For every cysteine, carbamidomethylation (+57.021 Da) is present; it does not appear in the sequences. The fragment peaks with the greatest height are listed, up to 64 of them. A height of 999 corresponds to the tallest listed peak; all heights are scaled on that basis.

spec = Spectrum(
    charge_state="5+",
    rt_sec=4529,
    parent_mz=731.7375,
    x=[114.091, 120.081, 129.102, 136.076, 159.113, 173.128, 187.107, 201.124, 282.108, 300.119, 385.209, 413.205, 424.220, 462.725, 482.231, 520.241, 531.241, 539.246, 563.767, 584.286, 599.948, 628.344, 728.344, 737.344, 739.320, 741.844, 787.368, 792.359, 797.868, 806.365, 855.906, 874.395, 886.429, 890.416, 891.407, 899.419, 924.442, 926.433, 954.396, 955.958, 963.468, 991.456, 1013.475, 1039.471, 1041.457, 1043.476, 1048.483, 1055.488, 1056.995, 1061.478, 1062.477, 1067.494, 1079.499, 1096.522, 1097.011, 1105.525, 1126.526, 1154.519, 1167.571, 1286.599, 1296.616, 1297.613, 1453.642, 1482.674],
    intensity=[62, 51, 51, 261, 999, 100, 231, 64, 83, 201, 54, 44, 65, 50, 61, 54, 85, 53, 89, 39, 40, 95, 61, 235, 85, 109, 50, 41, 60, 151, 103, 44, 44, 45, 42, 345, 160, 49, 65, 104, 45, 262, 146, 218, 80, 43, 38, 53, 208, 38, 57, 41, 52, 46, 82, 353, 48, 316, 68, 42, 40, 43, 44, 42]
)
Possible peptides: no peptide assigned

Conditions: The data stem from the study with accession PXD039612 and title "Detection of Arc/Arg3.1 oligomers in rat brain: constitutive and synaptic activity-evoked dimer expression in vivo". The sample was sourced from Rattus norvegicus. Proteins were digested with trypsin. The instrument was Orbitrap Exploris 480, and the fragmentation method was HCD.